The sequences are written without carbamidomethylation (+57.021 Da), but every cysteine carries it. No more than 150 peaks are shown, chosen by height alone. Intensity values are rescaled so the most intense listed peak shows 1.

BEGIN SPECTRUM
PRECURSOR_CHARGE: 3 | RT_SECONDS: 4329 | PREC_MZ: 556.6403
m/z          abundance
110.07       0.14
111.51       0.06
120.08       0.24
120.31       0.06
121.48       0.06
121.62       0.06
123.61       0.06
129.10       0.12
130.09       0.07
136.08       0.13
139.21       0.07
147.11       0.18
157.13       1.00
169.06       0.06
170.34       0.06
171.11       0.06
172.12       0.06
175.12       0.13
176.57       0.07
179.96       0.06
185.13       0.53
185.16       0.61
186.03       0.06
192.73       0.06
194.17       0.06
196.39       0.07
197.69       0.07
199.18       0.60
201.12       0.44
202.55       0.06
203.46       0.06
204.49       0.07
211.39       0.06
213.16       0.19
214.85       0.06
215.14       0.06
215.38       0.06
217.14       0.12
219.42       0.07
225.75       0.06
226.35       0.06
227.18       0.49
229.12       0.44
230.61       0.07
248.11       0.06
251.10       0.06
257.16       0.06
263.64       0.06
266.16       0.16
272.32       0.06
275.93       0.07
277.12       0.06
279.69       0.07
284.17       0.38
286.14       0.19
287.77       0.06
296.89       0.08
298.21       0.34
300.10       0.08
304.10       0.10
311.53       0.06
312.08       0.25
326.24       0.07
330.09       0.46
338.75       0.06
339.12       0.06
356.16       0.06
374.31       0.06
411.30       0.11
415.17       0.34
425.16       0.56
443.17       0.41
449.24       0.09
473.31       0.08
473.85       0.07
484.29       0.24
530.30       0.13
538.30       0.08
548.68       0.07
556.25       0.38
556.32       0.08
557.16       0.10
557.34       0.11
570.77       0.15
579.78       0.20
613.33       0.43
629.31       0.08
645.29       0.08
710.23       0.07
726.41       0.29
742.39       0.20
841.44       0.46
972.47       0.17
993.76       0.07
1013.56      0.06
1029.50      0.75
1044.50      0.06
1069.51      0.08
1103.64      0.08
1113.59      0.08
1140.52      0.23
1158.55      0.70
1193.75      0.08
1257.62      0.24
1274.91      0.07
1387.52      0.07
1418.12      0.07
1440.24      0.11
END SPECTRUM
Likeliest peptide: ALILVEGMDIESLHK, 0.99
Modified residues: none
Formula: C74H126N18O23S
Theoretical neutral mass: 1666.8964 Da
Error: +1.6 ppm
Cleavages seen: 12 of 14
Measured neutral mass: 1666.899 Da
Fragment matches:
| m/z | ion |
|---|---|
| 157.13 | a2 |
| 1029.50 | y9 |
| 1158.55 | y10 |
| 185.16 | int LV-CO |
| 199.18 | int LI-CO |
| 185.13 | b2 |
| 227.18 | int LI |
| 841.44 | y7 |
| 229.12 | int VE |
| 201.12 | int SL |
| 613.33 | y5 |
| 284.17 | y2 |
| 298.21 | b3 |
| 726.41 | y6 |
| 1257.62 | y11 |
| 484.29 | y4 |
| 742.39 | y13++ |
| 579.78 | y10++ |
| 286.14 | int VEG |
| 213.16 | int LV |
| 147.11 | y1 |
| 972.47 | y8 |
| 266.16 | y2-H2O |
| 570.77 | y10-H2O++ |
| 110.07 | H immonium |
| 129.10 | y1-H2O |
| 411.30 | b4 |
| 304.10 | int GMD |
| 629.31 | y11++ |
| 326.24 | int ILV |
| 130.09 | y1-NH3 |

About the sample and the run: Species: Homo sapiens. Sample conditions: clinical group: histologically normal; time: adult; material: B cells; extract: basic reversed-phase peptide fractionation; method: basic reversed-phase fractionation, LTQ Orbitrap Elite; fraction: 20. How were the ions fragmented? By HCD.